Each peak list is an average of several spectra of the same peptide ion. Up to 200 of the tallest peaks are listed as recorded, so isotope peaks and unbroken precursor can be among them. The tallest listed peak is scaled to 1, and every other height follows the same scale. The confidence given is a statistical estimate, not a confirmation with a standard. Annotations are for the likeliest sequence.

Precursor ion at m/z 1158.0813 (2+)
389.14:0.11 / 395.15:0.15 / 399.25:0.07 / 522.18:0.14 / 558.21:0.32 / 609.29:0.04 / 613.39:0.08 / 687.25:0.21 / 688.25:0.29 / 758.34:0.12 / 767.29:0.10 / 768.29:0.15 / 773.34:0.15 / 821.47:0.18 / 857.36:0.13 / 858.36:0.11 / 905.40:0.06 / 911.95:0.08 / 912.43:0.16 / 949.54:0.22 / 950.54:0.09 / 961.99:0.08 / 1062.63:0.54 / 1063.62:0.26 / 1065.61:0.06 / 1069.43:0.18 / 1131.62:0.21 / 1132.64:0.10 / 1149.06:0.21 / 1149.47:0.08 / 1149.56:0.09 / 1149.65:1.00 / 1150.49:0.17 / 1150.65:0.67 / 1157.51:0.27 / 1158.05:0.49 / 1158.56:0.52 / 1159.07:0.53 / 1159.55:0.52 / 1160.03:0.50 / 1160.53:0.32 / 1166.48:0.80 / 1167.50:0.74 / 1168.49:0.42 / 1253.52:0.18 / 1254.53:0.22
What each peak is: 395.15 y3; 399.25 b4; 522.18 internal EYND; 558.21 y4; 609.29 internal PPDGIE; 613.39 b6; 687.25 y5; 821.47 b8; 857.36 y7; 858.36 y7 M+1; 949.54 b9; 950.54 b9 M+1; 1062.63 b10; 1063.62 b10 M+1; 1069.43 y9; 1131.62 b11-18; 1132.64 b11-17; 1149.06 precursor-18(2+); 1149.47 y10-17; 1149.56 precursor-18(2+) M+1; 1149.65 b11; 1150.65 b11 M+1; 1166.48 y10; 1167.50 y10 M+1; 1168.49 y10 M+2; 1253.52 y11; 1254.53 y11 M+1
Peptide: SLVVLTHAQLSPPDGIEYNDF
Estimated confidence: confident, 99%
Chemical formula: C105H159N25O34 | Calculated mass: 2314.1481 Da | Share of listed intensity explained: 61% | Bonds covered: 11 of 20 | Residues the ladder does not order: S1-V4, L5-T6, H7-A8, P13-D14, G15-I16, N19-F21

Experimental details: Organism of origin: Zea mays. Which fragmentation method? CID.